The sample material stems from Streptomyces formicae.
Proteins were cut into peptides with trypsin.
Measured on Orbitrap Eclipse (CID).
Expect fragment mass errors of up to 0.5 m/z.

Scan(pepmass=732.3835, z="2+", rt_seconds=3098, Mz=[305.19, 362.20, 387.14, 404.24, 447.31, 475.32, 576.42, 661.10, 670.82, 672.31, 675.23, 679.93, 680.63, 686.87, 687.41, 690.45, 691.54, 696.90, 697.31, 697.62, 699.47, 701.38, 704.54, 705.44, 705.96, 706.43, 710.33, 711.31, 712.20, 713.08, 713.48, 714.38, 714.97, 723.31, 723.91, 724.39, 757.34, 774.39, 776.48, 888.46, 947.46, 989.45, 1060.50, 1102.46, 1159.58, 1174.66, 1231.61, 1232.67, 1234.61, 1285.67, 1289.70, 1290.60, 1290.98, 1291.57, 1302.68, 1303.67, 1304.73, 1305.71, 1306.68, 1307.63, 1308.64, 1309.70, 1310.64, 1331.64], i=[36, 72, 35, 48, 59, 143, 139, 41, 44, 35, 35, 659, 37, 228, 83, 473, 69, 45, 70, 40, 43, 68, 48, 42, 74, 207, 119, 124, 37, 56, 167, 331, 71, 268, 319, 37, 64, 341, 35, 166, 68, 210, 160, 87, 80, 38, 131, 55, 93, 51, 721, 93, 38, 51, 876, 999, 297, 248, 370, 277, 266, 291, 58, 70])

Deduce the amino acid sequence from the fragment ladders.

The precursor's neutral mass is 1462.752 Da, given m/z 732.3835 and charge 2+.

Reading from the C-terminal end, the y series starts at water plus a proton (19.018):
y(n) 404.24: +385.22 = an unread stretch
y(n) 774.39: +370.15 = an unread stretch
y(n) 888.46: +114.07 = N
y(n) 989.45: +100.99 = T
y(n) 1102.46: +113.01 = L/I
Step from the last y ion to MH+: 361.30 = G with the terminal +304.21

For the b series, read from the N-terminus and start from a proton (1.007):
b1 362.20: +361.19 = G with the terminal +304.21
b2 475.32: +113.12 = L/I
b3 576.42: +101.10 = T
b4 690.45: +114.03 = N
b6 947.46: +257.01 = possibly A + W, or C(+57.02) + P, or E + Q, or R + T (order not shown)
b7 1060.50: +113.04 = L/I
b8 1174.66: +114.16 = N
b9 1289.70: +115.04 = D
Gap between the last b ion and the whole peptide (MH+, less water): 156.05 = R

Reading, N- to C-terminus: (tmtpro)-GLTN<gap 257.01>LNDR (unresolved stretches are given as masses). Any L could be I.

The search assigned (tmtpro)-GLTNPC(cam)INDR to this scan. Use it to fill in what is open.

257.01 = PC(cam) (calculated 257.083)
Its calculated mass is 1462.752 Da, and the precursor gives 1462.752.

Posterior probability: 0.99
Annotated peaks: y3 +NDR at 404.24, y6 +PC(cam)I at 774.39, y7 +N at 888.46, y8 +T at 989.45, y9 +L at 1102.46, b1 +(tmtpro)-G at 362.20, b2 +L at 475.32, b3 +T at 576.42, b4 +N at 690.45, b6 +PC(cam) at 947.46, b7 +I at 1060.50, b8 +N at 1174.66, b9 +D at 1289.70, y3-17 at 387.14, y6-17 at 757.34, b4-18 at 672.31, a2 at 447.31, parent-18(2+) at 723.31, b4 iso1 at 691.54, b9 iso1 at 1290.60